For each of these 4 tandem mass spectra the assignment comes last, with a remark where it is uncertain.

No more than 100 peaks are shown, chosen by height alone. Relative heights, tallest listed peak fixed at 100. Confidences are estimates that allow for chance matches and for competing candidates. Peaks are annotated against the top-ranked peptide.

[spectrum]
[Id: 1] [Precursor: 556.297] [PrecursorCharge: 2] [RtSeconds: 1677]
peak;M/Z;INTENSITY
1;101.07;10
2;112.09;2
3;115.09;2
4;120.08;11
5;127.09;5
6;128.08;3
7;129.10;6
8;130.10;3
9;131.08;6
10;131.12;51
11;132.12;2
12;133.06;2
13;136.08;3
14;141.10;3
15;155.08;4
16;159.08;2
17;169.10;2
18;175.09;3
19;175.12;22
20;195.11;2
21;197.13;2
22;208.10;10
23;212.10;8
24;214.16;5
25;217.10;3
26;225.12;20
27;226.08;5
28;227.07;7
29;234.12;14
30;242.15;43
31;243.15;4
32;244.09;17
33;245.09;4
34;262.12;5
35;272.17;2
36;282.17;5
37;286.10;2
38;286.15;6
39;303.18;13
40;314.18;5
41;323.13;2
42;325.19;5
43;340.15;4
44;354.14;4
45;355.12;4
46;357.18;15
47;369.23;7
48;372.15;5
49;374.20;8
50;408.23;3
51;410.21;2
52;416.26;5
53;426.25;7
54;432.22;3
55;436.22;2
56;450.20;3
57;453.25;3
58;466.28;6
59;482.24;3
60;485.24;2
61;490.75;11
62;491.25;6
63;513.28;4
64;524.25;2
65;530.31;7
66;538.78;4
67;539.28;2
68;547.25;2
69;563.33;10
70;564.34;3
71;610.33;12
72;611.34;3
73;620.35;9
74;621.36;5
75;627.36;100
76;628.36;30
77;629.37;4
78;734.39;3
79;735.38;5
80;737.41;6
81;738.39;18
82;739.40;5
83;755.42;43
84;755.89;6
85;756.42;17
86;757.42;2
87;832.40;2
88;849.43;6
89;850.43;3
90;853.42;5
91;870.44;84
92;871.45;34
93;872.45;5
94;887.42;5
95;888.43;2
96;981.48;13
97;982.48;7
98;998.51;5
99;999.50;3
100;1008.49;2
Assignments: no ion series assigned
Proposed peptide: unidentified

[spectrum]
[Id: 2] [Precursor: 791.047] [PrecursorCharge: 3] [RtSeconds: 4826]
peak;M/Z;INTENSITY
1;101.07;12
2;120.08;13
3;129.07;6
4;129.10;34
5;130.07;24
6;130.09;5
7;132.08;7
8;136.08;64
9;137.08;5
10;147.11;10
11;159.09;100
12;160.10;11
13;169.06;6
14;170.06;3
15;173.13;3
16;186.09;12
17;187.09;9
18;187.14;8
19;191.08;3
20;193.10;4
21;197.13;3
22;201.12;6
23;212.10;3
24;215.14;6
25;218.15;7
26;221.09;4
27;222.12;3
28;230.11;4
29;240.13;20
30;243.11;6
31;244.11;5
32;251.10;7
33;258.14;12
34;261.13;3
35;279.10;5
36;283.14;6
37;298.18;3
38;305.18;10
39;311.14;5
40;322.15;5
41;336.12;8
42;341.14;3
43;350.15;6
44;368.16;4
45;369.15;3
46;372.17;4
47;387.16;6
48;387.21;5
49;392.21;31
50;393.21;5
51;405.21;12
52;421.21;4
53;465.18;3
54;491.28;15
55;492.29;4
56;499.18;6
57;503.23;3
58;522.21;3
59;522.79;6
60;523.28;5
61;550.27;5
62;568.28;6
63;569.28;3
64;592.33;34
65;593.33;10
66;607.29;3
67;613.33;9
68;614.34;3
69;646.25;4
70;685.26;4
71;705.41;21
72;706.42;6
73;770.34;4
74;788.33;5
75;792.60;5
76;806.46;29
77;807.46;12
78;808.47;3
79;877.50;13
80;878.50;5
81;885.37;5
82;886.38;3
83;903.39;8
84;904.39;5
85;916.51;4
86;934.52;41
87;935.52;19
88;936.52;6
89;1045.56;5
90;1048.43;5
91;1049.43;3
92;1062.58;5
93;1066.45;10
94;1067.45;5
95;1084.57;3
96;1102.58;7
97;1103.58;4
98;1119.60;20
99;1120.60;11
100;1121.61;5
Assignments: no ion series assigned
Proposed peptide: unassigned

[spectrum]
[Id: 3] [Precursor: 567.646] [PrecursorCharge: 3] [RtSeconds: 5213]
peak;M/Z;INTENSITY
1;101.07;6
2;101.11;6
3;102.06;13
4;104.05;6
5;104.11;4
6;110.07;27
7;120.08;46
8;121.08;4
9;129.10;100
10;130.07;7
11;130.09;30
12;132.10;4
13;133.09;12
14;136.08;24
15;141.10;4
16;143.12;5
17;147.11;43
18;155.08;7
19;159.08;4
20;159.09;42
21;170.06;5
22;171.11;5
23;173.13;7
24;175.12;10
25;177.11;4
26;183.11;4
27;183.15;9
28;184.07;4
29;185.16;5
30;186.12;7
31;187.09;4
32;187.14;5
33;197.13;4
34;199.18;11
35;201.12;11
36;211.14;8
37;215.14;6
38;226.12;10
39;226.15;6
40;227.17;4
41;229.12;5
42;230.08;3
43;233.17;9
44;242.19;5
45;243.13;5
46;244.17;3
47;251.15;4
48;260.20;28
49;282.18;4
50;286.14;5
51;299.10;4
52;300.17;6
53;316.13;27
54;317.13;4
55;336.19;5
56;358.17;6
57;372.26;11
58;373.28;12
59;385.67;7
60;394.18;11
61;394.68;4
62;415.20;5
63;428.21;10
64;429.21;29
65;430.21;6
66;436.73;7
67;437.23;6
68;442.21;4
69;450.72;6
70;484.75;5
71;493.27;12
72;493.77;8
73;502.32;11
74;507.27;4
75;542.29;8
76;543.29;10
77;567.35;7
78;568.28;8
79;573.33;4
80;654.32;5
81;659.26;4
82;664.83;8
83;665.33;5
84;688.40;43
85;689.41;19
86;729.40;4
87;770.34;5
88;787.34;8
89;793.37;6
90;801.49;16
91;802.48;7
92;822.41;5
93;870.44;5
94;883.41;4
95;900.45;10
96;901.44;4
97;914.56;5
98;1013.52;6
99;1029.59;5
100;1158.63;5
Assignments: no ion series assigned
Proposed peptide: unknown

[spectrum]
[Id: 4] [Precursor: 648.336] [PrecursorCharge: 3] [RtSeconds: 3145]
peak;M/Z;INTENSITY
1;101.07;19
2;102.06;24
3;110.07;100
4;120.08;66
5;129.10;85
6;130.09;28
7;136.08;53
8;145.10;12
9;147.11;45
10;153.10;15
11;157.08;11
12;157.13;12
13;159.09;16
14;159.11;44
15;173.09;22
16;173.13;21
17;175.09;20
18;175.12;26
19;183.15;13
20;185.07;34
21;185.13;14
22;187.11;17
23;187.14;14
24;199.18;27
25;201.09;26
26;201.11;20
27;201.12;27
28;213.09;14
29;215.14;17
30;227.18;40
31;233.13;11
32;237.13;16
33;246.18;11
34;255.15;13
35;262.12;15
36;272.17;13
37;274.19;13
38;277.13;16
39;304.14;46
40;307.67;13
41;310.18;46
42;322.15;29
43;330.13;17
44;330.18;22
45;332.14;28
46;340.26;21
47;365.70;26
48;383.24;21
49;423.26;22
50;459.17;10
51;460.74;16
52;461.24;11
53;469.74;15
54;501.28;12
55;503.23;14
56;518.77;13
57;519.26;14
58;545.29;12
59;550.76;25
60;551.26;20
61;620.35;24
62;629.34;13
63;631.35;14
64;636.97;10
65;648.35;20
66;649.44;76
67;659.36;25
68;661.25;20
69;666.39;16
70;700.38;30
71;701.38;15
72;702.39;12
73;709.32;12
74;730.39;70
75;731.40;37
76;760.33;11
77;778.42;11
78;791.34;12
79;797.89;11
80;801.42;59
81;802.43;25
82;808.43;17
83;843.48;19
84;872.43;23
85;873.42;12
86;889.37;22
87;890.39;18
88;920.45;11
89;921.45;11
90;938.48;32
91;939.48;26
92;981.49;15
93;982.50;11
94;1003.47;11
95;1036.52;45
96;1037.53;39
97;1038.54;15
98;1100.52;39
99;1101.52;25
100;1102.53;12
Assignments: 110.07 Imm-H | 129.10 y1-H2O+ | 130.09 y1-NH3+ | 147.11 y1+ | 246.18 y2+ | 330.18 b6++ | 365.70 b7++ | 383.24 y3+ | 518.77 y9-CH4SO++ | 519.26 y9-CH4SO++ M+1 | 550.76 y9++ | 551.26 y9++ M+1 | 659.36 b6+ | 666.39 b7-CH4SO+ | 730.39 b7+ | 731.40 b7+ M+1 | 808.43 y7-CH4SO+ | 843.48 b8+ | 872.43 y7+ | 1003.47 y8+ | 1036.52 y9-CH4SO+ | 1037.53 y9-CH4SO+ M+1 | 1038.54 y9-CH4SO+ M+2 | 1100.52 y9+ | 1101.52 y9+ M+1 | 1102.53 y9+ M+2
Proposed peptide: KVAM[Oxidation]VNAIPMNM[Oxidation]LDHVK
Conf.: 0.95
Formula: C83H143N23O24S3; Order taken from the database: K1-N6, N11-D14

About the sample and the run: The biological material was derived from Drosophila melanogaster. The protease here was trypsin. The instrument was Q Exactive, and the fragmentation method was HCD.